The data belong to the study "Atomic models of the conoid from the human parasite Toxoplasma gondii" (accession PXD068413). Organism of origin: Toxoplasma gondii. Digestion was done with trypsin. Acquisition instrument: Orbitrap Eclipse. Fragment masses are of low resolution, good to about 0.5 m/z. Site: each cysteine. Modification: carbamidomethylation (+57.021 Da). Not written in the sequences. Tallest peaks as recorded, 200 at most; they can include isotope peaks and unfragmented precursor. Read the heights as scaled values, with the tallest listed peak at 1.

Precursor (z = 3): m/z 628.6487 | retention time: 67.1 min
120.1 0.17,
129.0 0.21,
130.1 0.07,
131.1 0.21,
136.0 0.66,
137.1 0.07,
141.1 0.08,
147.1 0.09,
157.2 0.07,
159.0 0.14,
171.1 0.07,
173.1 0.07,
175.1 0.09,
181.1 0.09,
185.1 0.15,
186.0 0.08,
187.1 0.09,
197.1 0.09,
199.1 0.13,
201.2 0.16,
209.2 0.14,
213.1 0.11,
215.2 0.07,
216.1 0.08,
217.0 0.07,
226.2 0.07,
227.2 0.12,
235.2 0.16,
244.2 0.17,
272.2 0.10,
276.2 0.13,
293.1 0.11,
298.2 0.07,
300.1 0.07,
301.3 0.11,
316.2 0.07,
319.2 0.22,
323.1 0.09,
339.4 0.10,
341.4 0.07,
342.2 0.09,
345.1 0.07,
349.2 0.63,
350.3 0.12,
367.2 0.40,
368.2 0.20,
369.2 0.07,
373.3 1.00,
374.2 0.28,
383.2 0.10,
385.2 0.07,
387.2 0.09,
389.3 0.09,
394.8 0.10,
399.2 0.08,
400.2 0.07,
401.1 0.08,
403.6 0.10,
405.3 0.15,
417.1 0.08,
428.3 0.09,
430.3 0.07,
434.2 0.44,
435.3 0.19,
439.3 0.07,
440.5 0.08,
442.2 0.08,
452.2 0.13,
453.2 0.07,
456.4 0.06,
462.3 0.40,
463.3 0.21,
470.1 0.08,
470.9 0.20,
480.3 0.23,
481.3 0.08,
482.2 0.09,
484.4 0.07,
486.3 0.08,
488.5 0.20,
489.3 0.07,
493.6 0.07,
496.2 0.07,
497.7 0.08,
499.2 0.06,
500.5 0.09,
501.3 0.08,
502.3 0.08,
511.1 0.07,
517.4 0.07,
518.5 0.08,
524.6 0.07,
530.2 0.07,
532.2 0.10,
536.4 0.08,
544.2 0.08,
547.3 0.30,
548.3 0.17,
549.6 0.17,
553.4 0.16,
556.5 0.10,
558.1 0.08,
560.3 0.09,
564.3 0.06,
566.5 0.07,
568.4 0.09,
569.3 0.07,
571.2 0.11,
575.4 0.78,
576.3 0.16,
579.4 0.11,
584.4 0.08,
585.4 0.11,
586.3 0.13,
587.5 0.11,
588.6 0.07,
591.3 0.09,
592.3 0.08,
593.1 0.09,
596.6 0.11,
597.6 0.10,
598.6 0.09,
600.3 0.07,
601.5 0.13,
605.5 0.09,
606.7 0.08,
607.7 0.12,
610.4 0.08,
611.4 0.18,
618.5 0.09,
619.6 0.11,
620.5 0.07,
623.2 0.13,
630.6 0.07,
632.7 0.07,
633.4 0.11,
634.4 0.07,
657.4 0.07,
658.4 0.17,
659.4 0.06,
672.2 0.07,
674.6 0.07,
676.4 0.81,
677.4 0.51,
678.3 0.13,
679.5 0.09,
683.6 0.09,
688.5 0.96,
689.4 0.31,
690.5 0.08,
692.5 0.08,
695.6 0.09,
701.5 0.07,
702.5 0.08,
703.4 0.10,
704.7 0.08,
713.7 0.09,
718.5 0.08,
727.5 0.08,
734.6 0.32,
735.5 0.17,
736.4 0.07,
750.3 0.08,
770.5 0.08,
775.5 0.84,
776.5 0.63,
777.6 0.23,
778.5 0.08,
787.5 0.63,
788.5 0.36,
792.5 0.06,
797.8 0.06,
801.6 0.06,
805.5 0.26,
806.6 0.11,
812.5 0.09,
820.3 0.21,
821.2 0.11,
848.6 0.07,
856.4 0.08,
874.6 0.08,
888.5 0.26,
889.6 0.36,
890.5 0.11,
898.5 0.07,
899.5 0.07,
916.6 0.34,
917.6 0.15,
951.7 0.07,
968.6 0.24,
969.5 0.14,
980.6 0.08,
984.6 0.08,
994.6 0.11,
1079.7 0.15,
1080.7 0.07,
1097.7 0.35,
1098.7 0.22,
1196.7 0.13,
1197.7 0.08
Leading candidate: FKEISEAYEVLSDPEK, 99%
Calculated mass: 1882.9200 Da | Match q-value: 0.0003 | Neutral mass: 1882.924 Da | Residues the ladder does not order: F1-E3, S12-D13, P14-E15
Annotation:
- y1+, 147.1
- y3+, 373.3
- y5+, 575.4
- y6+, 688.5
- y7+, 787.5
- y8+, 916.6
- y9+, 1079.7
- b3+, 405.3
- b4+, 518.5
- b5+, 605.5
- b6+, 734.6
- b8+, 968.6
- b9+, 1097.7
- b10+, 1196.7
- y7-NH3+, 770.5
- y2+ or b2+, 276.2
- imm(Y), 136.0
- y3+ isotope, 374.2
- y5+ isotope, 576.3
- y6+ isotope, 689.4
- b6+ isotope, 735.5
- y7+ isotope, 788.5
- y8+ isotope, 917.6
- b8+ isotope, 969.5
- y9+ isotope, 1080.7
- b9+ isotope, 1098.7
- b10+ isotope, 1197.7